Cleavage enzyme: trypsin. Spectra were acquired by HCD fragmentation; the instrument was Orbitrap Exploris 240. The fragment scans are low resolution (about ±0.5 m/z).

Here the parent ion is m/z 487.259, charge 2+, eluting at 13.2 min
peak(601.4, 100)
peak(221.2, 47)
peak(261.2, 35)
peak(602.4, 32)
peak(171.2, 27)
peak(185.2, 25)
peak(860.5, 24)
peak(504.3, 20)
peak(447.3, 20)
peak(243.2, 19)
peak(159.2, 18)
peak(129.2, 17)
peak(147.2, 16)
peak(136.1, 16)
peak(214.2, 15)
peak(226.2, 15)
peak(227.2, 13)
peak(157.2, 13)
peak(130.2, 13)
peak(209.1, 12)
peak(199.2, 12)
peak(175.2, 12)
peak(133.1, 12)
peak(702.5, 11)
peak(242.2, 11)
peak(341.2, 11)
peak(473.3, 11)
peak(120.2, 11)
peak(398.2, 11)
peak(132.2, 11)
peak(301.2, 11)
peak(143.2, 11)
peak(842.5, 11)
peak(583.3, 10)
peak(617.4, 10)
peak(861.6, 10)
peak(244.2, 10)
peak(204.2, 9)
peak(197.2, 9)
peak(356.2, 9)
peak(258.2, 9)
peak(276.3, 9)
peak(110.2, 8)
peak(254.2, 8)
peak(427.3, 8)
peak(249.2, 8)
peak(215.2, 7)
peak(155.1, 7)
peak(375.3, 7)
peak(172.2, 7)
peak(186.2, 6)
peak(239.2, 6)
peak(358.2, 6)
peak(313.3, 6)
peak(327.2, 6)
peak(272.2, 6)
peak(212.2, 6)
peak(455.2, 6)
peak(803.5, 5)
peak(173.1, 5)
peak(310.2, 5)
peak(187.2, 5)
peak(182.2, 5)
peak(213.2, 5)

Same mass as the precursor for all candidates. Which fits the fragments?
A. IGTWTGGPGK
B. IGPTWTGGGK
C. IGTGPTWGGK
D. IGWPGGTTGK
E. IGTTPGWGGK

E, which is IGTTPGWGGK. Matches (b and y ions) = 10 for A, 6 for B, 9 for C, 6 for D and 12 for E.

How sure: near certain
Annotated peaks: 601.4 is y(6) | 261.2 is y(3) | 602.4 is y(6) iso1 | 171.2 is b(2) | 860.5 is y(9) | 504.3 is y(5) | 447.3 is y(4) | 243.2 is y(3)-H2O | 159.2 is imm(W) | 129.2 is y(1)-H2O | 147.2 is y(1) | 702.5 is y(7) | 301.2 is y(6)^2 | 143.2 is a(2) | 842.5 is y(9)-H2O | 861.6 is y(9) iso1 | 204.2 is y(2) | 254.2 is b(3)-H2O | 272.2 is b(3) | 803.5 is y(8)